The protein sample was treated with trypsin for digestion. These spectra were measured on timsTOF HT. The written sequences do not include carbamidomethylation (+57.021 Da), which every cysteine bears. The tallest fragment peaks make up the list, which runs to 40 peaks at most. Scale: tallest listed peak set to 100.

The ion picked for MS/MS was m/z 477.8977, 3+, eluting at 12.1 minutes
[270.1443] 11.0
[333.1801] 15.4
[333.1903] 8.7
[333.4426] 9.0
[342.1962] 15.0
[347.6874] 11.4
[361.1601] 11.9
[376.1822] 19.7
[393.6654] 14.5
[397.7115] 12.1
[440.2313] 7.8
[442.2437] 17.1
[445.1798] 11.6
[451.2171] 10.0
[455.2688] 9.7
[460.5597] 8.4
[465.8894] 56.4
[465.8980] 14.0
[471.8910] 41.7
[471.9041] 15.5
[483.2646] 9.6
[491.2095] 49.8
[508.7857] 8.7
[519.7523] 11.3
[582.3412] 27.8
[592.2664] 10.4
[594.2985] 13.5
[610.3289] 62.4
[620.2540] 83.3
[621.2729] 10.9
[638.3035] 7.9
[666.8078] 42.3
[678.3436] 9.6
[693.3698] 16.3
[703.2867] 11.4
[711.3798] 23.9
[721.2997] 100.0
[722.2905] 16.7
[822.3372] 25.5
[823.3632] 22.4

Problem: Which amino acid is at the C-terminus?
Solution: Residue: lysine (K).

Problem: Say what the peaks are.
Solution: y3 (376.1822), y4 (491.2095), y5 (620.2540), y6 (721.2997), y6^2 (361.1601), y7 (822.3372), y11^2 (638.3035), y12^2 (666.8078), b4 (442.2437), b6 (610.3289), b7 (711.3798), y6-H2O (703.2867), b7-H2O (693.3698), b8-H2O^2 (397.7115), b10-H2O^2 (519.7523), a6 (582.3412), precursor-H2O^3 (471.8910), internal PAT (270.1443)

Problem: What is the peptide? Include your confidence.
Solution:
* VGREPATTEDNDK (very high)